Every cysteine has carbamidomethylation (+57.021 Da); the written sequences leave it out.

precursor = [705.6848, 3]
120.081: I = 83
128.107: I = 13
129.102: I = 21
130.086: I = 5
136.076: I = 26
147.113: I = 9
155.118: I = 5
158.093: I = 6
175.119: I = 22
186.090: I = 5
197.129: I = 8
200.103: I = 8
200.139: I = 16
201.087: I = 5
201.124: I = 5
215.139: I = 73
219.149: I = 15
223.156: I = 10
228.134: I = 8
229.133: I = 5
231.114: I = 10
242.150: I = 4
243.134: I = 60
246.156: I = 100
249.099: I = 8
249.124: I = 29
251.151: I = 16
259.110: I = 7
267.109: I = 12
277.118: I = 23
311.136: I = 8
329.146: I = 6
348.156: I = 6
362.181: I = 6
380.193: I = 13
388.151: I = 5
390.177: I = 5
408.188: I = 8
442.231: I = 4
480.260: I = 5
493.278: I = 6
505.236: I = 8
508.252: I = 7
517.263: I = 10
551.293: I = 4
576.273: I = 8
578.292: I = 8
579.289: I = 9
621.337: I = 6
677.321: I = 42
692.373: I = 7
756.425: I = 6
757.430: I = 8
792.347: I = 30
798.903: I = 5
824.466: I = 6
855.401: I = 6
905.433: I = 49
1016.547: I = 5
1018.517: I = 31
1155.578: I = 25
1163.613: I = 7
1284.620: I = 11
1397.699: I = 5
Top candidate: IEFEAGALEHLIDTASGDAR (confidence 0.99)
Mods: none
Chemical formula: C91H143N25O33
Calculated monoisotopic mass: 2114.0280 Da
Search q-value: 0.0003
Protein match: Replication-associated recombination protein A (TDE_0016, Q73RR9)
Position in protein: 194-213
Precursor neutral mass: 2114.033 Da
Peaks accounted for:
120.081: I = 83 [imm(F)]
128.107: I = 13 [?]
129.102: I = 21 [?]
130.086: I = 5 [?]
136.076: I = 26 [?]
147.113: I = 9 [?]
155.118: I = 5 [?]
158.093: I = 6 [y1-17]
175.119: I = 22 [y1]
186.090: I = 5 [?]
197.129: I = 8 [?]
200.103: I = 8 [int AGA]
200.139: I = 16 [?]
201.087: I = 5 [int EA]
201.124: I = 5 [?]
215.139: I = 73 [a2]
219.149: I = 15 [?]
223.156: I = 10 [int HL-28]
228.134: I = 8 [?]
229.133: I = 5 [?]
231.114: I = 10 [?]
242.150: I = 4 [int GAL]
243.134: I = 60 [b2]
246.156: I = 100 [y2]
249.099: I = 8 [int EH-18]
249.124: I = 29 [int EF-28]
251.151: I = 16 [int HL]
259.110: I = 7 [int EF-18]
267.109: I = 12 [int EH]
277.118: I = 23 [int EF]
311.136: I = 8 [?]
329.146: I = 6 [int EAGA]
348.156: I = 6 [int FEA]
362.181: I = 6 [int LEH-18]
380.193: I = 13 [int LEH]
388.151: I = 5 [?]
390.177: I = 5 [?]
408.188: I = 8 [?]
442.231: I = 4 [?]
480.260: I = 5 [?]
493.278: I = 6 [int LEHL]
505.236: I = 8 [y5]
508.252: I = 7 [?]
517.263: I = 10 [?]
551.293: I = 4 [?]
576.273: I = 8 [y6]
578.292: I = 8 [y11^2]
579.289: I = 9 [?]
621.337: I = 6 [?]
677.321: I = 42 [y7]
692.373: I = 7 [?]
756.425: I = 6 [?]
757.430: I = 8 [?]
792.347: I = 30 [y8]
798.903: I = 5 [y16^2]
824.466: I = 6 [?]
855.401: I = 6 [?]
905.433: I = 49 [y9]
1016.547: I = 5 [?]
1018.517: I = 31 [y10]
1155.578: I = 25 [y11]
1163.613: I = 7 [?]
1284.620: I = 11 [y12]
1397.699: I = 5 [y13]

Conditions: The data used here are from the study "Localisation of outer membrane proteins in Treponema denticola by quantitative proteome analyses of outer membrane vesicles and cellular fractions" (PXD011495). Origin (species): Treponema denticola ATCC 35405. Conditions of this sample: strain: ATCC 35405. The digest was prepared with trypsin. Instrument: Q Exactive, HCD.